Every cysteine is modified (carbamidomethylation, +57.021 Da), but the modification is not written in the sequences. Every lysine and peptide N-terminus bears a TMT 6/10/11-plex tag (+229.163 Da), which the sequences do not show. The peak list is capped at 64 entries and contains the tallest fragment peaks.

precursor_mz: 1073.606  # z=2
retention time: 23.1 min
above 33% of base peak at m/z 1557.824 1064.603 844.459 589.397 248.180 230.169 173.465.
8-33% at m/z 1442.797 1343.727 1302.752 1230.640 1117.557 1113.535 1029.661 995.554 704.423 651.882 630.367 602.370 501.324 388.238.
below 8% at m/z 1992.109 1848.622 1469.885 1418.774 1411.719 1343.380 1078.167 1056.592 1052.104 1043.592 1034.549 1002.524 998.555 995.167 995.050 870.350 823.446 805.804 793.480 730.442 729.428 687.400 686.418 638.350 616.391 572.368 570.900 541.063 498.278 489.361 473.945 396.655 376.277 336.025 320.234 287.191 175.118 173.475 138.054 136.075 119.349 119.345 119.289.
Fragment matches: 175.12 y1 +R | 589.40 y3 +GK | 704.42 y4 +N[Deamidated] | 1029.66 y7 +LIV | 1302.75 y10 +GTD | 651.88 y10++ | 823.45 y13++ +EVD | 287.19 b1 +G | 388.24 b2 +T | 501.32 b3 +I | 630.37 b4 +E | 729.43 b5 +V | 844.46 b6 +D | 1002.52 b8 +GT | 1117.56 b9 +D | 1230.64 b10 +L | 1343.73 b11 +I | 1442.80 b12 +V | 1557.82 b13 +N[Deamidated] | 572.37 y3-NH3 | 686.42 y4-H2O | 687.40 y4-NH3 | 602.37 a4 | 1064.60 prec-H2O++ | 230.17 tag ion
Putative peptide: GTIEVDGTDLIVN[Deamidated]GKR
Conf.: 99%
Formula: C87[13C]8H162N22[15N]2O31
Monoisotopic mass: 2145.2047 Da
Bond coverage: 13 of 15
Protein match: Glyceraldehyde-3-phosphate dehydrogenase (CTHT_0004880, G0RXZ8)
Location: 57-72
Neutral mass: 2145.197 Da

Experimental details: The sample originates from Thermochaetoides thermophila. The sample: strain: CGMCC 3.17990; material: mycelium; medium: CCM medium; time: 3 days growth; temperature: 30, 50 and 55 °C mixed in one TMT set; fraction: 13. Proteins were digested with trypsin. For these measurements the instrument was Q Exactive Plus and fragmentation was done by HCD.